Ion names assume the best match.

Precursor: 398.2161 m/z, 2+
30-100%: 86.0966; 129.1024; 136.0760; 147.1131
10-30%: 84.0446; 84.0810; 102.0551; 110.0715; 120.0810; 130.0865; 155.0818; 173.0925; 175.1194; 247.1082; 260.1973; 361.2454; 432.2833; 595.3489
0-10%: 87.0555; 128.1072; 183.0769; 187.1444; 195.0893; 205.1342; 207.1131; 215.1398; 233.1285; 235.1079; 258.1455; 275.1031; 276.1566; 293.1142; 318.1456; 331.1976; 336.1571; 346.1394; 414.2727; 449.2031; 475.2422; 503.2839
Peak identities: 84.0446 (imm. E-H2O); 84.0810 (imm. K-NH3); 86.0966 (imm. L/I); 102.0551 (a1); 129.1024 (y1-H2O); 130.0865 (y1-NH3); 136.0760 (imm. Y); 147.1131 (y1); 173.0925 (a2); 183.0769 (b2-H2O); 187.1444 (internal TI-CO); 207.1131 (internal AY-CO); 215.1398 (internal TI); 235.1079 (internal AY); 260.1973 (y2); 336.1571 (a3); 346.1394 (b3-H2O); 361.2454 (y3); 414.2727 (y4-H2O); 432.2833 (y4); 595.3489 (y5)
Leading candidate: EAYATIK
Estimated confidence: 0.99
Close rivals: -
Explained intensity: 73%
Cleavages seen: 5 of 6
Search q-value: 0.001
Protein's organism: Bombyx mori
Neutral mass: 794.418 Da
Residues the ladder does not order: E1-A2

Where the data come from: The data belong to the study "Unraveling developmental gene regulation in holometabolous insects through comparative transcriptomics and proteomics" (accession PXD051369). Organism of origin: Bombyx mori. The sample: material: whole animal; time: pupa, day 3 post-pupation; stage: pupa. Cleavage enzyme: trypsin. Acquisition: HCD on Orbitrap Exploris 480.